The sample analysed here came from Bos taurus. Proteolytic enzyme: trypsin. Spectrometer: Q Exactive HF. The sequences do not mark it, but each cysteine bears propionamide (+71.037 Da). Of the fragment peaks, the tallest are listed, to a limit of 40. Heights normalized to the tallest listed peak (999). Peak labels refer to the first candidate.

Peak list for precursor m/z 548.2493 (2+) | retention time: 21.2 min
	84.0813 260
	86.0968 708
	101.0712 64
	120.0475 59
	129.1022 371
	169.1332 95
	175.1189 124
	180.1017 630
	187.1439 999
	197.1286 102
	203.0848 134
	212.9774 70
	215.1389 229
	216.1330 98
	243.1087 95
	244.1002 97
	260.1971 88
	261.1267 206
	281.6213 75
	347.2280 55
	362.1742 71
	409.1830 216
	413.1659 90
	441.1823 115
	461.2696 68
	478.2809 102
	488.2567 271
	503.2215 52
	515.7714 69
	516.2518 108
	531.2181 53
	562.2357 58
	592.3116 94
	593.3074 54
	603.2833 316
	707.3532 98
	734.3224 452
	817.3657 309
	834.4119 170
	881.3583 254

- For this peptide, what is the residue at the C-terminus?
  Arginine, written R.

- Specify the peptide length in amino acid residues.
  A total of 9 residues.

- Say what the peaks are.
  175.1189 → y1 +R
488.2567 → y4 +ANQ
603.2833 → y5 +D
734.3224 → y6 +M
881.3583 → y7 +M[+15.9949]
441.1823 → y7(2+)
215.1389 → b2 +TL
362.1742 → b3 +M[+15.9949]
817.3657 → y7-CH4SO
409.1830 → y7-CH4SO(2+)
197.1286 → b2-H2O
187.1439 → a2
516.2518 → precursor-CH4SO(2+)
243.1087 → internal NQ
86.0968 → imm(L/I)
101.0712 → imm(Q)

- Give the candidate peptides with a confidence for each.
  TLM[+15.9949]MDANQR [confident]
Likely also present: LM[+15.9949]NQMNSKL [z=2] - y2 260.1971, b2 261.1267, y3 347.2280, y4 461.2696, y5 592.3116, y7 834.4119